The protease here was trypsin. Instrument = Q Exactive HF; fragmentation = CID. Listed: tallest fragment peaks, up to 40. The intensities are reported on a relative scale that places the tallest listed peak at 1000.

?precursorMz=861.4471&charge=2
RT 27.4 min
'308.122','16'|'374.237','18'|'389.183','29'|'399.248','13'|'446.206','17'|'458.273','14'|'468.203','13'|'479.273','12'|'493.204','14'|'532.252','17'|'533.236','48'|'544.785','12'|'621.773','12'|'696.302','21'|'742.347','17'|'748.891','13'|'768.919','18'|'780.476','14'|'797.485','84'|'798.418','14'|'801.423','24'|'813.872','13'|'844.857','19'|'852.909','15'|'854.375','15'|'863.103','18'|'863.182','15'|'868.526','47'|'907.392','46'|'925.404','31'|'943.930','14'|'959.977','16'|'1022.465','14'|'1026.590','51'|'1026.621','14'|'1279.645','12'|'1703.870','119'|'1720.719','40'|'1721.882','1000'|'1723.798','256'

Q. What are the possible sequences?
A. PQYGSYGTAPVNLNIK
ID confidence: very strong

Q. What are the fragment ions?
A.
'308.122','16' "int. YGS"|'374.237','18' "y3"|'389.183','29' "b3"|'399.248','13' "?"|'446.206','17' "b4"|'458.273','14' "?"|'468.203','13' "?"|'479.273','12' "?"|'493.204','14' "?"|'532.252','17' "?"|'533.236','48' "b5"|'544.785','12' "?"|'621.773','12' "?"|'696.302','21' "b6"|'742.347','17' "?"|'748.891','13' "y14++"|'768.919','18' "?"|'780.476','14' "y7-NH3"|'797.485','84' "y7"|'798.418','14' "?"|'801.423','24' "?"|'813.872','13' "?"|'844.857','19' "?"|'852.909','15' "?"|'854.375','15' "b8"|'863.103','18' "?"|'863.182','15' "?"|'868.526','47' "y8"|'907.392','46' "b9-H2O"|'925.404','31' "b9"|'943.930','14' "?"|'959.977','16' "?"|'1022.465','14' "b10"|'1026.590','51' "y10"|'1026.621','14' "?"|'1279.645','12' "?"|'1703.870','119' "?"|'1720.719','40' "?"|'1721.882','1000' "precursor"|'1723.798','256' "?"